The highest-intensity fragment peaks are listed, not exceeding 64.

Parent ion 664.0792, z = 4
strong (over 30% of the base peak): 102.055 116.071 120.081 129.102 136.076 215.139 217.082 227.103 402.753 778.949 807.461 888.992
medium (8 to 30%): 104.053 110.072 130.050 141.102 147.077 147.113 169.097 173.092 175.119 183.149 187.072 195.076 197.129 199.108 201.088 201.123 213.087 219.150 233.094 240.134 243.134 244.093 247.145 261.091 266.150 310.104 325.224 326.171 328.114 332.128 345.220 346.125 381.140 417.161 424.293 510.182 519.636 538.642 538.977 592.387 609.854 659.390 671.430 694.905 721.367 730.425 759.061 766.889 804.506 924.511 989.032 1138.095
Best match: [Acetyl]-STDAEMEAYGPAAVYLRKPEKER (confidence 0.99)
Precursor error: +0.9 ppm; Bond coverage: 13 of 22
Ions assigned:
ion	m/z
y1	175.119
y9^2	609.854
y10^2	659.390
y11^2	694.905
y12^2	730.425
y13^2	778.949
y13^3	519.636
y14^2	807.461
y14^3	538.642
y15^2	888.992
y16^2	924.511
y17^2	989.032
b1	130.050
b3	346.125
b4	417.161
b2-H2O	213.087
b3-H2O	328.114
a1	102.055
int PAA	240.134
int AEM	332.128
imm M	104.053
imm Y	136.076
y14^3 13C	538.977

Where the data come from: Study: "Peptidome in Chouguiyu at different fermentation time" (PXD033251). Species of origin: Siniperca chuatsi. Sample details: material: fermented fish (Chouguiyu); treatment: spontaneous fermentation; time: 8 days fermentation; extract: peptide extract (0.01 M HCl, ethanol deproteinised). No enzymatic digestion preceded the measurement of these peptides. Spectra from Q Exactive HF, fragmentation method HCD.